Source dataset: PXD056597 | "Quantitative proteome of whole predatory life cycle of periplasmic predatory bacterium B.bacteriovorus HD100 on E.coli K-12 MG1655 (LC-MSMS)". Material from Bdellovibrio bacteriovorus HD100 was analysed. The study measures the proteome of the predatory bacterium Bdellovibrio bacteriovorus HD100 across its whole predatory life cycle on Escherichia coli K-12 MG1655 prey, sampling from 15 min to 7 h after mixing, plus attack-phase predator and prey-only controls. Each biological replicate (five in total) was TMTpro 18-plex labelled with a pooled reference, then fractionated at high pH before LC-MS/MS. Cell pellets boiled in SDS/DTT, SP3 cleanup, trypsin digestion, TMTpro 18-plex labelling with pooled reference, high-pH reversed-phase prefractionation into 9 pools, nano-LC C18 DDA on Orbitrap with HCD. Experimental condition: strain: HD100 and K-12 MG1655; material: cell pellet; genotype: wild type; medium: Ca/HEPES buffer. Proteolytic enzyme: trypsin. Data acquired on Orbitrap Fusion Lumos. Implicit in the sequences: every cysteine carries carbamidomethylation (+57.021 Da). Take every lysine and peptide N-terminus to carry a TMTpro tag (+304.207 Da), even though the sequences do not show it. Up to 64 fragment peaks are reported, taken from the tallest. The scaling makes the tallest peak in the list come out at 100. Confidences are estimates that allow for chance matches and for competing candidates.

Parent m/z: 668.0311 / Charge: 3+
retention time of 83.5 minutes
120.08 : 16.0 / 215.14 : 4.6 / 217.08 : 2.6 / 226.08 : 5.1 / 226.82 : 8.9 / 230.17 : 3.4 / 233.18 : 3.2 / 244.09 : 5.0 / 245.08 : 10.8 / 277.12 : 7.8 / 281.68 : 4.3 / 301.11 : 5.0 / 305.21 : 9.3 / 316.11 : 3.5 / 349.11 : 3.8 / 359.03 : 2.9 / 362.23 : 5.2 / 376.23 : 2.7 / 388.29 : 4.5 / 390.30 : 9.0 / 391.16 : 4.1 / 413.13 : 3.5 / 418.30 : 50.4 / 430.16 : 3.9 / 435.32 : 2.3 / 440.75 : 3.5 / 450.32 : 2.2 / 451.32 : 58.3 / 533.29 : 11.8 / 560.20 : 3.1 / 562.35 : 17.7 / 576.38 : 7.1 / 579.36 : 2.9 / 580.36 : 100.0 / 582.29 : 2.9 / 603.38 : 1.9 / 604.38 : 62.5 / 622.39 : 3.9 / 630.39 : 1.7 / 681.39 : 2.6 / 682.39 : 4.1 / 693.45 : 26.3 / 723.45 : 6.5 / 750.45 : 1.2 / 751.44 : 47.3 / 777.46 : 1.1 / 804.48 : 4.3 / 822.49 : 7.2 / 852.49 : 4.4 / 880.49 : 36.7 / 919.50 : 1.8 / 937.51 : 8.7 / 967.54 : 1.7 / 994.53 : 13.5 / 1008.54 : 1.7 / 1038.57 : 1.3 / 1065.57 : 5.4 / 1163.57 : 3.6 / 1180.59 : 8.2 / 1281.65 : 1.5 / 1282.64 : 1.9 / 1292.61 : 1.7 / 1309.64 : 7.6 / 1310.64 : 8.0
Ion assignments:
| m/z | ion |
|---|---|
| 120.08 | Imm-F |
| 217.08 | int(DE-CO) |
| 226.08 | int(EN-H2O) |
| 244.09 | int(EN) |
| 245.08 | int(DE) |
| 277.12 | int(FE) |
| 281.68 | y2-H2O 2+ |
| 301.11 | int(NAD) |
| 305.21 | tag ion |
| 316.11 | int(ADE) |
| 390.30 | a1 |
| 391.16 | int(FEN) |
| 418.30 | b1 |
| 430.16 | int(ENAD) |
| 451.32 | y1 |
| 562.35 | y2-H2O |
| 576.38 | a2 |
| 580.36 | y2 |
| 604.38 | b2 |
| 693.45 | y3 |
| 723.45 | a3 |
| 751.44 | b3 |
| 804.48 | y4-H2O |
| 822.49 | y4 |
| 852.49 | a4 |
| 880.49 | b4 |
| 919.50 | y5-H2O |
| 937.51 | y5 |
| 994.53 | b5 |
| 1008.54 | y6 |
| 1065.57 | b6 |
| 1163.57 | b7-NH3 |
| 1180.59 | b7 |
| 1292.61 | b8-NH3 |
| 1309.64 | b8 |
| 1310.64 | b8 iso1 |
Peptide: LWFENADEIEK (0.99)
Modifications: only the fixed ones
Formula: C80[13C]14H142N16[15N]4O27
Backbone bonds with an ion: 10 of 10
Organism: Bdellovibrio bacteriovorus
Measured neutral mass: 2001.071 Da
Order taken from the database: none